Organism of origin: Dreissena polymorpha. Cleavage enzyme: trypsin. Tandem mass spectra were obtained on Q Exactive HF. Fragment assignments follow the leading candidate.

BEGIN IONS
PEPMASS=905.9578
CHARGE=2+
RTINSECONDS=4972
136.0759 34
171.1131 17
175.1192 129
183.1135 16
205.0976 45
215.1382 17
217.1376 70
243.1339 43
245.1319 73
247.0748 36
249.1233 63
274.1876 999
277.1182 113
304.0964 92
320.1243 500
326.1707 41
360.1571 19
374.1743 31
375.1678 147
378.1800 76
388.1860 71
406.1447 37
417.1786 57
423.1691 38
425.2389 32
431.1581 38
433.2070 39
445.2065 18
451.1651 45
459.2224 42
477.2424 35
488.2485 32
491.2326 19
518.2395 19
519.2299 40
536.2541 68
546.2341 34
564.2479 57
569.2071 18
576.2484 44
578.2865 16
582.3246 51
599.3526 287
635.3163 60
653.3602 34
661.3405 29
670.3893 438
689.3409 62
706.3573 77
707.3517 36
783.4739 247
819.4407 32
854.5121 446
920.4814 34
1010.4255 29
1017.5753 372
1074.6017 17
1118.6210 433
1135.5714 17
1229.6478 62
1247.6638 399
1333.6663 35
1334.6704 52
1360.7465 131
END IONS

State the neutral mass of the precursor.
1809.901 Da; that is (m/z − 1.00728) times 2.

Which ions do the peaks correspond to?
Y immonium 136.0759, y1 175.1192, b2 205.0976, int(LE-CO) 215.1382, int(ML-CO) 217.1376, int(LE) 243.1339, int(ML) 245.1319, int(DM) 247.0748, y2 274.1876, int(GDM) 304.0964, b3 320.1243, int(PID) 326.1707, int(DML) 360.1571, int(MLE) 374.1743, int(GDML) 417.1786, a4 423.1691, int(PIDV) 425.2389, b4 451.1651, a5 536.2541, b5-H2O 546.2341, b5 564.2479, y5-NH3 582.3246, y5 599.3526, y6-NH3 653.3602, y6 670.3893, y7 783.4739, y8 854.5121, b9-H2O 1010.4255, y9 1017.5753, y10 1118.6210, y11-H2O 1229.6478, y11 1247.6638, y12 1360.7465

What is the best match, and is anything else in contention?
  FGDMLETYAIAPIDVR | 99%